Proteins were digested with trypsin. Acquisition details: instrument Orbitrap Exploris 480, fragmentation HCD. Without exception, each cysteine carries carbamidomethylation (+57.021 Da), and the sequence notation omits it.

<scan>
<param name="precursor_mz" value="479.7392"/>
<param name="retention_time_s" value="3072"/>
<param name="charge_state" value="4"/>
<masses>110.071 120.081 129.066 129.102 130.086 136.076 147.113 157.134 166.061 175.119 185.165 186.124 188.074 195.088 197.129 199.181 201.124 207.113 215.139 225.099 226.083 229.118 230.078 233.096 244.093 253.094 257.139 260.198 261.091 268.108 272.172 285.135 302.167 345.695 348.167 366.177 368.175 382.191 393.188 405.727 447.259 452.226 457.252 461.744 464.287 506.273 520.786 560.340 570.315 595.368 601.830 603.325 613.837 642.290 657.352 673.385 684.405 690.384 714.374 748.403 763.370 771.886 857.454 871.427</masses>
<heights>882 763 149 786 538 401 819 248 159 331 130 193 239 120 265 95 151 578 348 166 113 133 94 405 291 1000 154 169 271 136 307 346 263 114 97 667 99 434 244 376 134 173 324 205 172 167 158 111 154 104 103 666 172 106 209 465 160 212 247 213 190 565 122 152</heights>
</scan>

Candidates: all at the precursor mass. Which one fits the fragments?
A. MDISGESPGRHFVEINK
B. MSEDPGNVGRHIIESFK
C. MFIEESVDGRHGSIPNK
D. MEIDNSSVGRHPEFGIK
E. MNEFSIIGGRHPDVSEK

Candidate D. Totals of matched b and y ions: 1 for A, 1 for B, 1 for C, 12 for D and 1 for E.

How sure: 99%
Peaks accounted for: 110.071 [immonium H] | 147.113 [y1] | 129.102 [y1-H2O] | 120.081 [immonium F] | 771.886 [y14++] | 130.086 [y1-NH3] | 233.096 [a2] | 261.091 [b2] | 714.374 [y13++] | 690.384 [y6] | 657.352 [y12++] | 763.370 [y14-NH3++] | 613.837 [y11++] | 464.287 [y4] | 260.198 [y2] | 520.786 [y9++] | 570.315 [y10++] | 447.259 [y4-NH3] | 345.695 [y6++]